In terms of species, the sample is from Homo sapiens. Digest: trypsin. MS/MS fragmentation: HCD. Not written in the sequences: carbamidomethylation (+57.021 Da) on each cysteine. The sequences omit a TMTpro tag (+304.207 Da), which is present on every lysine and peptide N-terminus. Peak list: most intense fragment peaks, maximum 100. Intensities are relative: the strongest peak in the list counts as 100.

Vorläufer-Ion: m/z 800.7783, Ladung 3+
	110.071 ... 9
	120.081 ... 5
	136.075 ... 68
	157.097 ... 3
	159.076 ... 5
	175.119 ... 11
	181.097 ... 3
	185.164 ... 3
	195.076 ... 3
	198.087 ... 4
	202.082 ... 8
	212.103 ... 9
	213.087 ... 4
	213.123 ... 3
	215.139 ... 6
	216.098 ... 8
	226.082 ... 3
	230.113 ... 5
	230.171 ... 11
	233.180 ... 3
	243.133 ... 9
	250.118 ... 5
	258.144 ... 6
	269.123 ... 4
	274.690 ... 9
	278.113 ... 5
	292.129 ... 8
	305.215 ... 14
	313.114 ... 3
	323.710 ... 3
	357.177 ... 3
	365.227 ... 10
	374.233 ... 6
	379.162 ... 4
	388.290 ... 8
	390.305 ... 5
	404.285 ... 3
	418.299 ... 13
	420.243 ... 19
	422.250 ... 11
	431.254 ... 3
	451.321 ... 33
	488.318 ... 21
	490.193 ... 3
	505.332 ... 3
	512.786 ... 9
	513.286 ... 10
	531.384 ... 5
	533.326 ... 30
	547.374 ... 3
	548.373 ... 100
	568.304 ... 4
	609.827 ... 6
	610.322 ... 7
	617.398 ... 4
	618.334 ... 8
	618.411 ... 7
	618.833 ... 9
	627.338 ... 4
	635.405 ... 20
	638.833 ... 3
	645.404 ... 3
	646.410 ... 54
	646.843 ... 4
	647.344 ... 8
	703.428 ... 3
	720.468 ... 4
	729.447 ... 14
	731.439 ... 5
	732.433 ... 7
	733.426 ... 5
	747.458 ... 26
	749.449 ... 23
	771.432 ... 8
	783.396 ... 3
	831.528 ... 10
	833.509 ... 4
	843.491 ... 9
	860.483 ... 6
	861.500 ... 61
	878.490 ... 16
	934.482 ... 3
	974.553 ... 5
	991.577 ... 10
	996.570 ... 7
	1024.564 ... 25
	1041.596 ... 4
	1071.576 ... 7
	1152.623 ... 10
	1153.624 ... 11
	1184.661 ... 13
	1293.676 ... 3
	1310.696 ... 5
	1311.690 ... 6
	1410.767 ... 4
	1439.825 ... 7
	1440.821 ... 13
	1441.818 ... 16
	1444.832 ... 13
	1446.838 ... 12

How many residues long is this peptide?
A total of 16 residues.

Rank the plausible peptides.
DLLTNYQTGVLENSPK 99%

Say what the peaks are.
ion	m/z
Y immonium	136.08
internal-GV	157.10
internal-TG	159.08
internal-TN-H2O	198.09
internal-NS	202.08
internal-QT-H2O	212.10
internal-LT	215.14
internal-TN	216.10
internal-QT	230.11
internal-LE	243.13
internal-NY-CO	250.12
internal-TGV	258.14
y2++	274.69
internal-NY	278.11
internal-YQ	292.13
intact tag	305.22
internal-LEN	357.18
internal-TNY	379.16
b1+	420.24
y1+	451.32
a2+	505.33
b2+	533.33
y2+	548.37
y3-H2O+	617.40
a3+	618.41
y3+	635.41
b3+	646.41
b4-H2O+	729.45
y4-H2O+	731.44
b4+	747.46
y4+	749.45
a5+	833.51
b5-H2O+	843.49
y5-H2O+	860.48
b5+	861.50
y5+	878.49
y6-NH3+	974.55
y6+	991.58
a6+	996.57
b6+	1024.56
b7+	1152.62
b7+ iso1	1153.62
b9-NH3+	1293.68
b9+	1310.70
b9+ iso1	1311.69

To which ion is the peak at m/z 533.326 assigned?
The identity of the m/z 533.326 peak is b2+: the first 2 residues (DL), charge 1+.